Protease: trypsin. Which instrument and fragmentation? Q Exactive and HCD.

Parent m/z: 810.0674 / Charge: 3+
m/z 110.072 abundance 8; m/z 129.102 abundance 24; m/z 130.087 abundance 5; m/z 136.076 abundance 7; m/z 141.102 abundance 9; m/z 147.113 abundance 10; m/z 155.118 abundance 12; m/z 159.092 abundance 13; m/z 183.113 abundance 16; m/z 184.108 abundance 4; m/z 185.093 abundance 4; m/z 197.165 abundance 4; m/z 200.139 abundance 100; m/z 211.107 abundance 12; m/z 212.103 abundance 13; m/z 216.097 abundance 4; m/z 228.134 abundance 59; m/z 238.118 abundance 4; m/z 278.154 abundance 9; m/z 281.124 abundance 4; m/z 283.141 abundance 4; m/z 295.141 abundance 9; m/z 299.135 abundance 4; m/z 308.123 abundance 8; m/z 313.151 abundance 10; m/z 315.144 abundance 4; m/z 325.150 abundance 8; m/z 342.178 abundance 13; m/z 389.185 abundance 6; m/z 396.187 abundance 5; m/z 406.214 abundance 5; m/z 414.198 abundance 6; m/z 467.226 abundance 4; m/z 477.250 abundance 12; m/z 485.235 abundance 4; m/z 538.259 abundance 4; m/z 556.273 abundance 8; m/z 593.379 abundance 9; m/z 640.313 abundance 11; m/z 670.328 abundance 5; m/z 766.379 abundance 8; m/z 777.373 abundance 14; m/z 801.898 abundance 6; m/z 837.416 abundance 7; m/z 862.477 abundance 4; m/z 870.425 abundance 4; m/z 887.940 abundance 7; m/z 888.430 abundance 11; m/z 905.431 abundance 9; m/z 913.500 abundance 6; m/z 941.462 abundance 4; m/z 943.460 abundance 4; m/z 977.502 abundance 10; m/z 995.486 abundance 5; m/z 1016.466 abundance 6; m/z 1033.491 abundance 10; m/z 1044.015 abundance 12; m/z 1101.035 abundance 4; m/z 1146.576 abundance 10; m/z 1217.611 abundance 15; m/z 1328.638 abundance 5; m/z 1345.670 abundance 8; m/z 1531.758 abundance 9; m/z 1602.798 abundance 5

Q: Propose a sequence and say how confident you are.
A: NINPSQTAAWQALQQHYAQMK - very high, 99%

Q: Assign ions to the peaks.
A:
mz,ion
147.113,y1
278.154,y2
406.214,y3
477.250,y4
640.313,y5
777.373,y6
905.431,y7
1033.491,y8
1146.576,y9
1217.611,y10
1345.670,y11
1531.758,y12
766.379,y12²⁺
1602.798,y13
801.898,y13²⁺
837.416,y14²⁺
887.940,y15²⁺
995.486,y17²⁺
1044.015,y18²⁺
1101.035,y19²⁺
228.134,b2
342.178,b3
129.102,y1-H2O
130.087,y1-NH3
1016.466,y8-NH3
1328.638,y11-NH3
943.460,y16-NH3²⁺
211.107,b2-NH3
325.150,b3-NH3
200.139,a2
184.108,internal NP-CO
185.093,internal PS
212.103,internal NP
216.097,internal SQ
281.124,internal NPS-H2O
295.141,internal PSQ-H2O
299.135,internal NPS
313.151,internal PSQ
315.144,internal WQ
414.198,internal PSQT
485.235,internal PSQTA
556.273,internal PSQTAA
110.072,H immonium
136.076,Y immonium
159.092,W immonium

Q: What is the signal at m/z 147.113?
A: The peak at m/z 147.113 comes from y1, that is, the last residue (K), charge 1+.

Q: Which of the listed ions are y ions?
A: y1, y2, y3, y4, y5, y6, y7, y8, y9, y10, y11, y12, y13, y14, y15, y17, y18 and y19.

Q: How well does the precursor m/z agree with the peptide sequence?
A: Taking 810.0657 as the calculated m/z, the error equals +2.1 ppm.

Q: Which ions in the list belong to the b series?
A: b2 and b3.